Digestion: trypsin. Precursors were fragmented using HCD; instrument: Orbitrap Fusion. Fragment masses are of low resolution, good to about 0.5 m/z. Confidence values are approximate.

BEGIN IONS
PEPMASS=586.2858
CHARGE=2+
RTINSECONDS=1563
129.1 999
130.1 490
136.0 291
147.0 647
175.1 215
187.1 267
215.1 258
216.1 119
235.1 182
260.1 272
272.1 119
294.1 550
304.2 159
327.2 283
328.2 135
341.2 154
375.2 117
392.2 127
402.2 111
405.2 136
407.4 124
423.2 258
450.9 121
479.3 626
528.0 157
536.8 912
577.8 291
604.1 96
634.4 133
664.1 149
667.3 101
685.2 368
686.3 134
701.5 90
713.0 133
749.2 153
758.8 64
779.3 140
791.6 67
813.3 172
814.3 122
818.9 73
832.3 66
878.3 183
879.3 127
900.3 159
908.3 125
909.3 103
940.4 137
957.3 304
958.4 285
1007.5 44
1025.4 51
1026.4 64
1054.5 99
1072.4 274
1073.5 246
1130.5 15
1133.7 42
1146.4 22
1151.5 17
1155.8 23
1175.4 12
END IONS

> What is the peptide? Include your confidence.
VDGSKFDEFK - high

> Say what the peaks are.
129.1 -> y1-H2O, 147.0 -> y1, 187.1 -> a2, 215.1 -> b2, 272.1 -> b3, 294.1 -> y2, 375.2 -> b7²⁺, 405.2 -> y3-H2O, 407.4 -> y6²⁺, 423.2 -> y3, 450.9 -> y7²⁺, 479.3 -> y8²⁺, 536.8 -> y9²⁺, 634.4 -> b6, 685.2 -> y5, 686.3 -> y5 13C, 749.2 -> b7, 813.3 -> y6, 878.3 -> b8, 879.3 -> b8 13C, 900.3 -> y7, 940.4 -> y8-NH3, 957.3 -> y8, 1007.5 -> b9-H2O, 1025.4 -> b9, 1054.5 -> y9-H2O, 1072.4 -> y9

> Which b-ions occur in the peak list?
b2, b3, b6, b7, b8 and b9.

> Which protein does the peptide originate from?
Methylcrotonoyl-CoA carboxylase beta chain, mitochondrial (mccc2.S, A2VD97), residues 338 to 347 (other genes whose proteins hold it: 2).

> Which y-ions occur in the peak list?
y1, y2, y3, y5, y6, y7, y8 and y9.

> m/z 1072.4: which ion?
The ion y9 gives the peak at m/z 1072.4; it corresponds to the last 9 residues (DGSKFDEFK), charge 1+.